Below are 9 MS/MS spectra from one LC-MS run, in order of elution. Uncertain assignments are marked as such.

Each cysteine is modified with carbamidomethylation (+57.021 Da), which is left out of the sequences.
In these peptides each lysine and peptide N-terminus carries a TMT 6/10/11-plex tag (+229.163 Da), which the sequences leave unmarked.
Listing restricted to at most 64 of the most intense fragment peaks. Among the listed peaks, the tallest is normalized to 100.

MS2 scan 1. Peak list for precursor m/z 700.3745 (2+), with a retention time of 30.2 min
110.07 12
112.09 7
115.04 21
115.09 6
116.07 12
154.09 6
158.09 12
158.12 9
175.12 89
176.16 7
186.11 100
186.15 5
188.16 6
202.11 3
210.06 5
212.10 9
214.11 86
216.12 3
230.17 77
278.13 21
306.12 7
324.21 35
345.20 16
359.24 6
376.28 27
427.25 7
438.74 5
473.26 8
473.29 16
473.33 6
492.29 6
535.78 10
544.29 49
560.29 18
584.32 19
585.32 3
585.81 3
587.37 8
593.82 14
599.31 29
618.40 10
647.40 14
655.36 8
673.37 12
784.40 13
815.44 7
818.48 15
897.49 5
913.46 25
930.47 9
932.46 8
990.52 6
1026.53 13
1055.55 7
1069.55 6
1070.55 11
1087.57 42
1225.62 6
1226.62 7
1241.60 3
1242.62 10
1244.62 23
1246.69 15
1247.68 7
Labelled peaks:
  175.12 y1 +R
  359.24 y3 +LA
  599.31 y5 +EE(-h2o)
  1055.55 y9
  345.20 b1 +D
  473.26 b2 +Q
  560.29 b3 +S
  673.37 b4 +L
  930.47 b6 +QE
  1225.62 b9 +E(-h2o)LA
  158.09 y1-NH3
  655.36 b4-H2O
  784.40 b5-NH3
  112.09 imm(R-NH3)
  230.17 cleaved tag
  1226.62 b9 iso1
Rank 1: DQSLQEE(-h2o)LAR (85%)
Molecular formula: C56[13C]4H99N16[15N]O21 | Precursor error: +2.7 ppm | Share of listed intensity explained: 30% | Cleavages seen: 8 of 9 | From protein: Alpha-actinin-2 (Actn2, Q9JI91) | Residues: 622-631 | Order not fixed by the main ion series: L8-A9

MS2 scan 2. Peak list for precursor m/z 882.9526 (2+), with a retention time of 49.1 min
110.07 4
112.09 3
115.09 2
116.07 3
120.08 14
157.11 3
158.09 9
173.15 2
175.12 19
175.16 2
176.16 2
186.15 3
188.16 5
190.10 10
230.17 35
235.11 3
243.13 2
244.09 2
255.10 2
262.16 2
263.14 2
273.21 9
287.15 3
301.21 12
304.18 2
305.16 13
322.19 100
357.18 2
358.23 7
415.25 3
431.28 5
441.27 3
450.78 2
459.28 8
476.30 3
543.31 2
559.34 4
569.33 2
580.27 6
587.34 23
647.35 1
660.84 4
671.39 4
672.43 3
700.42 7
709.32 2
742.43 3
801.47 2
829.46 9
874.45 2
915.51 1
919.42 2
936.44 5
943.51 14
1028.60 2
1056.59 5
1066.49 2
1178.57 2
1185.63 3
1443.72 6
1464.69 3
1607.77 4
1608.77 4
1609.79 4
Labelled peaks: none
Rank 1: unidentified

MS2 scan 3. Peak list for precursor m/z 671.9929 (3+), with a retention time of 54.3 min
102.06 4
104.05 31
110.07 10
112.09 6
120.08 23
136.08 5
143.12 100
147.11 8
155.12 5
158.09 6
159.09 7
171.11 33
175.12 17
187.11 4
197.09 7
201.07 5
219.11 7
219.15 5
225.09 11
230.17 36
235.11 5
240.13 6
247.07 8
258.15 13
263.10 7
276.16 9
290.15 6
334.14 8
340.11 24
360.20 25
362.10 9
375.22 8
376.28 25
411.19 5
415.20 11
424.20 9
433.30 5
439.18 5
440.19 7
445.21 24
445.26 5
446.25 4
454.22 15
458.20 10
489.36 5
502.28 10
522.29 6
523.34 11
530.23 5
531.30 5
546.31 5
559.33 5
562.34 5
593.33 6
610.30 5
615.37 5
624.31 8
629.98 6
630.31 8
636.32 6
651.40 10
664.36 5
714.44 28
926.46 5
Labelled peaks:
  175.12 y1 +R
  360.20 y4 +GGA
  454.22 y9^2
  445.26 b3 +GSA
  546.31 b4 +T
  158.09 y1-NH3
  445.21 y9-H2O^2
  104.05 imm(M)
  112.09 imm(R-NH3)
  159.09 imm(W)
  230.17 cleaved tag
Rank 1: GSATLM(ox)WDAPLLDGGAR + a calcium ion in place of two protons (+37.947 Da) (site open) (30%)

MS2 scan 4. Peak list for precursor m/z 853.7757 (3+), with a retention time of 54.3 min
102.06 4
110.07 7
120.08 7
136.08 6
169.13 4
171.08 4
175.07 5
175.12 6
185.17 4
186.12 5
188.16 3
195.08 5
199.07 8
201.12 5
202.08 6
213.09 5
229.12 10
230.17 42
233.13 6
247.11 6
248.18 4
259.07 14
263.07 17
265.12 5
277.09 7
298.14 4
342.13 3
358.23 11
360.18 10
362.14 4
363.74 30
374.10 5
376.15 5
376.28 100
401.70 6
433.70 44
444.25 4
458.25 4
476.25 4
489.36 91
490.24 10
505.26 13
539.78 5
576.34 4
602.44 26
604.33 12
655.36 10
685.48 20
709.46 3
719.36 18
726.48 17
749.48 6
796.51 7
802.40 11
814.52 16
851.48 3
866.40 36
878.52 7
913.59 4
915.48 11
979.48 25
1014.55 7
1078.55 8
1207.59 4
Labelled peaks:
  376.28 y1 +K
  489.36 y2 +L
  602.44 y3 +I
  749.48 y4 +M(ox)
  878.52 y5 +E
  358.23 b1 +Q
  866.40 b5
  979.48 b6 +L
  1078.55 b7 +V
  1207.59 b8 +E
  685.48 y4-CH4SO
  814.52 y5-CH4SO
  913.59 y6-CH4SO
  376.15 int. VEM(ox)
  102.06 imm(E)
  230.17 cleaved tag
Rank 1: QM(diox)VDMLVESSSNVEM(ox)ILK (55%) or QMVDM(diox)LVESSSNVEM(ox)ILK (30%)
Same sequence; the site is what is uncertain.
From protein: Ryanodine receptor 1 (Ryr1, E9PZQ0) | Residues: 4046-4063

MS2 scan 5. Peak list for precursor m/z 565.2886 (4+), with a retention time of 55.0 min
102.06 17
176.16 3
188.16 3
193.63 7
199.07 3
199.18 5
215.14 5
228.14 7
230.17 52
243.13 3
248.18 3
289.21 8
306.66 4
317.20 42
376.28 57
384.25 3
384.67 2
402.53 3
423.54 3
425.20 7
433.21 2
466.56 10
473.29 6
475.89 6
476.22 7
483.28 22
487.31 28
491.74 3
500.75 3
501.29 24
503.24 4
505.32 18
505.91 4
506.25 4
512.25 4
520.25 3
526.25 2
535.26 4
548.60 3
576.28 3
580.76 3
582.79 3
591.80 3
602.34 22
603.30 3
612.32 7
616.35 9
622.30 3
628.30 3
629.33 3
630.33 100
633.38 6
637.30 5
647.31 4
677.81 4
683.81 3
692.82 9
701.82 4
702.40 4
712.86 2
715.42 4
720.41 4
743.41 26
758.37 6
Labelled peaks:
  376.28 y1 +K
  505.32 y2 +E
  633.38 y3 +Q
  720.41 y4 +S
  500.75 y6^2 +E(ca)L
  580.76 y7^2 +C
  637.30 y8^2 +I
  701.82 y9^2 +E
  758.37 y10^2 +L
  317.20 b1 +S
  501.29 b3 +PS
  630.33 b4 +E
  743.41 b5 +L
  487.31 y2-H2O
  616.35 y3-NH3
  702.40 y4-H2O
  491.74 y6-H2O^2
  628.30 y8-H2O^2
  692.82 y9-H2O^2
  483.28 b3-H2O
  612.32 b4-H2O
  289.21 a1
  473.29 a3
  602.34 a4
  715.42 a5
  215.14 int. EL-CO
  243.13 int. EL
  102.06 imm(E)
  230.17 cleaved tag
Rank 1: SPSELLEICELSQEK with a calcium ion in place of two protons (+37.947 Da) (unlocalised) (90%)
From protein: N-lysine methyltransferase SMYD2 (Smyd2, Q8R5A0) | Residues: 313-327

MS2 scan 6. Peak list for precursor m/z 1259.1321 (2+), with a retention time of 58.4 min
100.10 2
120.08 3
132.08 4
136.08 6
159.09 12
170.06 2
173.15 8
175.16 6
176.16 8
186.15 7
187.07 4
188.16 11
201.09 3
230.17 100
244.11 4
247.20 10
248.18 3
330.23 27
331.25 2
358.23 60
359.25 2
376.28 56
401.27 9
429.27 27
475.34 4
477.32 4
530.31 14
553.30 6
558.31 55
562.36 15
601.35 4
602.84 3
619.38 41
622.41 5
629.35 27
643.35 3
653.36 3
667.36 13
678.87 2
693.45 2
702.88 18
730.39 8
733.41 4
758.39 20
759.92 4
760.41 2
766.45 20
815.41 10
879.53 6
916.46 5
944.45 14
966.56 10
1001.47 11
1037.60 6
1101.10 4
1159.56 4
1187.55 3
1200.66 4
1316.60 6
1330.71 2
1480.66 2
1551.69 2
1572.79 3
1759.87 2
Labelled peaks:
  376.28 y1 +K
  562.36 y2 +W
  619.38 y3 +G
  766.45 y4 +F
  879.53 y5 +L
  966.56 y6 +S
  1037.60 y7 +A
  1200.66 y8 +Y
  358.23 b1 +Q
  429.27 b2 +A
  558.31 b3 +E
  629.35 b4 +A
  758.39 b5 +E
  815.41 b6 +G
  944.45 b7 +E
  1001.47 b8 +G
  1187.55 b9 +W
  1316.60 b10 +E
  359.25 y1-NH3
  330.23 a1
  401.27 a2
  530.31 a3
  601.35 a4
  730.39 a5
  916.46 a7
  1159.56 a9
  187.07 int. EG
  201.09 int. AE
  244.11 int. GW
  120.08 imm(F)
  136.08 imm(Y)
  159.09 imm(W)
  230.17 cleaved tag
Rank 1: QAEAEGEGWEYASLFGWK at M+1 (99%)
Molecular formula: C111[13C]8H168N24[15N]2O34 | Share of listed intensity explained: 80% | Cleavages seen: 17 of 17 | From protein: Dysferlin (Dysf, Q9ESD7) | Residues: 1071-1088 | Order not fixed by the main ion series: none

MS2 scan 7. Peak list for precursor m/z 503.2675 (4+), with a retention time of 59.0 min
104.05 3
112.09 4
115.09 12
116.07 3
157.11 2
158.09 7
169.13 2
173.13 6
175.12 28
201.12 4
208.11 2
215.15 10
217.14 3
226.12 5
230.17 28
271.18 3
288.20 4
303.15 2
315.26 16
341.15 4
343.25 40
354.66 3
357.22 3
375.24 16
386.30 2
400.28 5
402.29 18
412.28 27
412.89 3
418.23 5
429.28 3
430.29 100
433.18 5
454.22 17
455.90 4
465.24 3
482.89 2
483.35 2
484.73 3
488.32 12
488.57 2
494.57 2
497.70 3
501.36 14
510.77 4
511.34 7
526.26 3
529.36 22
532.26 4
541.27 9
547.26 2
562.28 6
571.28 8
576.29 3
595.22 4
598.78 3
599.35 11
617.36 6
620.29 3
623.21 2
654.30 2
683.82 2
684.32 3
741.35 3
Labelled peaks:
  175.12 y1 +R
  288.20 y2 +L
  375.24 y3 +S
  488.32 y4 +L
  617.36 y5 +E
  741.35 y12^2
  343.25 b1 +L
  430.29 b2 +S
  529.36 b3 +V
  157.11 y1-H2O
  158.09 y1-NH3
  271.18 y2-NH3
  357.22 y3-H2O
  599.35 y5-H2O
  620.29 y10-NH3^2
  683.82 y11-H2O^2
  684.32 y11-NH3^2
  412.28 b2-H2O
  511.34 b3-H2O
  315.26 a1
  402.29 a2
  501.36 a3
  173.13 int. LS-CO
  201.12 int. LS
  226.12 int. PQ
  104.05 imm(M)
  112.09 imm(R-NH3)
  230.17 cleaved tag
Rank 1: LSVPQDLMIEELSLR, carrying a calcium ion in place of two protons (+37.947 Da) at an undetermined site (90%)
From protein: Myozenin-3 (Myoz3, Q8R4E4) | Residues: 30-44

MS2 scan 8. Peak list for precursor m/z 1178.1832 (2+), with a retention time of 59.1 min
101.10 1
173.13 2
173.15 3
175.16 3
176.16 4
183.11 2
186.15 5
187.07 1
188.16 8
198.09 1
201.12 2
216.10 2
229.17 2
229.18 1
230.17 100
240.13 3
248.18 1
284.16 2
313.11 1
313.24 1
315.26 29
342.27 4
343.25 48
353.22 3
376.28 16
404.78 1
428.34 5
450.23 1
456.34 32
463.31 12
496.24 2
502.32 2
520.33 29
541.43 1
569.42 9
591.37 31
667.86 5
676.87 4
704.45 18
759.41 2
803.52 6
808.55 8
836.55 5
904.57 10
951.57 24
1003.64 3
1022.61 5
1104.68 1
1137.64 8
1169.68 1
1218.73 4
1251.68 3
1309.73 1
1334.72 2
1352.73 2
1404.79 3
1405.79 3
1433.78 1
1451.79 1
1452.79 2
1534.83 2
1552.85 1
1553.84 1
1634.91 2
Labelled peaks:
  376.28 y1 +K
  463.31 y2 +S
  520.33 y3 +G
  591.37 y4 +A
  704.45 y5 +I
  803.52 y6 +V
  904.57 y7 +T
  1003.64 y8 +V
  1104.68 y9 +T
  1218.73 y10 +N
  1404.79 y12 +AD
  343.25 b1 +I
  456.34 b2 +I
  569.42 b3 +L
  836.55 b6 +D(-h2o)GL
  951.57 b7 +D
  1022.61 b8 +A
  1137.64 b9 +D
  1251.68 b10 +N
  1352.73 b11 +T
  1451.79 b12 +V
  1552.85 b13 +T
  502.32 y3-H2O
  1334.72 b11-H2O
  1433.78 b12-H2O
  1534.83 b13-H2O
  315.26 a1
  428.34 a2
  541.43 a3
  808.55 a6
  173.13 int. TV-CO
  183.11 int. TV-H2O
  187.07 int. DA
  198.09 int. NT-H2O
  201.12 int. TV
  216.10 int. NT
  230.17 cleaved tag
  1405.79 y12 iso1
  1452.79 b12 iso1
Rank 1: IILD(-h2o)GLDADNTVTVIAGSK (85%)
Molecular formula: C99[13C]8H181N23[15N]2O33 | Precursor error: +2.4 ppm | Share of listed intensity explained: 87% | Cleavages seen: 16 of 18 | From protein: Myosin-binding protein C, slow-type (Mybpc1, A0A571BEN1) | Residues: 511-529 | Order not fixed by the main ion series: D4-L6

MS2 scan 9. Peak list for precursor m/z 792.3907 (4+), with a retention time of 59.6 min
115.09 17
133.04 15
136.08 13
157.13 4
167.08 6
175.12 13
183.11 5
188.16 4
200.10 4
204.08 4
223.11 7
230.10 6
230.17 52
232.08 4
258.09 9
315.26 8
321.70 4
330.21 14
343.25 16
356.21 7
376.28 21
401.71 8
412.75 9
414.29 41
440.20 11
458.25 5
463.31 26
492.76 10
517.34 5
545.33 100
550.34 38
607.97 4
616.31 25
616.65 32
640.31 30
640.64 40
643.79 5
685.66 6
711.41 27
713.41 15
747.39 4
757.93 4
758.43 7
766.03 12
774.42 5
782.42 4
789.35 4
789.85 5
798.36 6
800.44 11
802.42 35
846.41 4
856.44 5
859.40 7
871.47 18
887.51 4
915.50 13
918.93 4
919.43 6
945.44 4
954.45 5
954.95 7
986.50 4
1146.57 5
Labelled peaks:
  376.28 y1 +K
  463.31 y2 +S
  550.34 y3 +S
  713.41 y4 +Y
  800.44 y5 +S
  871.47 y6 +A
  986.50 y7 +D
  798.36 y12^2
  918.93 y15^2 +GAL
  954.45 y16^2 +A
  343.25 b1 +I
  414.29 b2 +A
  545.33 b3 +M
  802.42 b5 +PC
  915.50 b6 +L
  1146.57 b8 +CA
  782.42 y5-H2O
  789.35 y12-H2O^2
  945.44 y16-H2O^2
  315.26 a1
  517.34 a3
  774.42 a5
  887.51 a6
  200.10 int. AGA
  204.08 int. CA-CO
  230.10 int. PC-CO
  232.08 int. CA
  258.09 int. PC
  133.04 imm(C(cam))
  136.08 imm(Y)
  230.17 cleaved tag
  789.85 y12-H2O^2 iso1
  919.43 y15^2 iso1
  954.95 y16^2 iso1
Rank 1: IAMPCLCAIAGALPPDYVDASYSSK + a calcium ion in place of two protons (+37.947 Da) (site open) (90%)
From protein: Ryanodine receptor 1 (Ryr1, E9PZQ0) | Residues: 2699-2723

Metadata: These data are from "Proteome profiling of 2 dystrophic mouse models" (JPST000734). The specimen is from Mus musculus. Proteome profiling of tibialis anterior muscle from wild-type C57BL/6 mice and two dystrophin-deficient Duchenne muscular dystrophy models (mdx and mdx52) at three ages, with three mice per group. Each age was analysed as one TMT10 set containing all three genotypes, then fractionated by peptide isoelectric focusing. Protease used: trypsin. Mass spectrometer Q Exactive, fragmentation HCD.